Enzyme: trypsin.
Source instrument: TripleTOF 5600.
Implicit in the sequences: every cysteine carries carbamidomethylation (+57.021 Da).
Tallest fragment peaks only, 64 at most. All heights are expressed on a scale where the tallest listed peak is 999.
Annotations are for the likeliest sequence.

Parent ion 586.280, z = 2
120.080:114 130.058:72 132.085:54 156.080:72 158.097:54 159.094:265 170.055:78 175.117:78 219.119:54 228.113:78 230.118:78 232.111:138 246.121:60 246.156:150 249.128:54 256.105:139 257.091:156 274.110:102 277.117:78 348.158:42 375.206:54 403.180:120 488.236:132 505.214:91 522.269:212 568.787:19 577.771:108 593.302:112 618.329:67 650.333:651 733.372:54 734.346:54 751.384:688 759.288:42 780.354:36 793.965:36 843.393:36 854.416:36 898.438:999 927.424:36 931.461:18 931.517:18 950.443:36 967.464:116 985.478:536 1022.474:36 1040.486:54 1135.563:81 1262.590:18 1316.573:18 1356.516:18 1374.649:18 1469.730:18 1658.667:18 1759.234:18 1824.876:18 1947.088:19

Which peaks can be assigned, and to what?
y1 (175.117); y2 (246.156); y3 (375.206); y4 (522.269); y5 (593.302); y6 (650.333); y7 (751.384); y8 (898.438); y9 (985.478); y7-H2O (733.372); y7-NH3 (734.346); y9-H2O (967.464); b2-H2O (256.105); b3-H2O (403.180); a2 (246.121); precursor-NH3 2+ (577.771); internal AFE (348.158); imm(F) (120.080); imm(W) (159.094)

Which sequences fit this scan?
WSFTGAFEAR
Conf.: 0.99

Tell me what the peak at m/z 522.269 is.
The peak at m/z 522.269 is assigned to y4, which represents the last 4 residues (FEAR), charge 1+.

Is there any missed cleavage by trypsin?
Zero missed sites.

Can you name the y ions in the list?
y1, y2, y3, y4, y5, y6, y7, y8 and y9.

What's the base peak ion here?
The ion y8 accounts for m/z 898.438: the last 8 residues (FTGAFEAR), charge 1+.